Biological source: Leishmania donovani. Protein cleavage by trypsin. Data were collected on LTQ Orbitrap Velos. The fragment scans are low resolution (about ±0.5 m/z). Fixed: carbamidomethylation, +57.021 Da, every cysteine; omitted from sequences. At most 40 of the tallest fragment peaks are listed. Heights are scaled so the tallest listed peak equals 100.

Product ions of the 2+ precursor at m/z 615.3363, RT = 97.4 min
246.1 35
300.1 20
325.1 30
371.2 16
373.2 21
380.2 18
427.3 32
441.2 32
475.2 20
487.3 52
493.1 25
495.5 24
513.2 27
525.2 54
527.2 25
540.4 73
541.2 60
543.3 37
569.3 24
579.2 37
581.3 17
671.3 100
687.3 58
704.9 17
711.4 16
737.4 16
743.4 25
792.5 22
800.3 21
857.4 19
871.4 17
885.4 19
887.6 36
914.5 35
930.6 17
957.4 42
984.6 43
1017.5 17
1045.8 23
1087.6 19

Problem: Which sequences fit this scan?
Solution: AAAESLAEQIAR - 0.90

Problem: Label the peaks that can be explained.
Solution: 246.1 y2; 325.1 b4-H2O; 487.3 y4; 525.2 b6-H2O; 543.3 b6; 687.3 y6; 743.4 b8; 871.4 b9; 887.6 y8; 984.6 b10; 1087.6 y10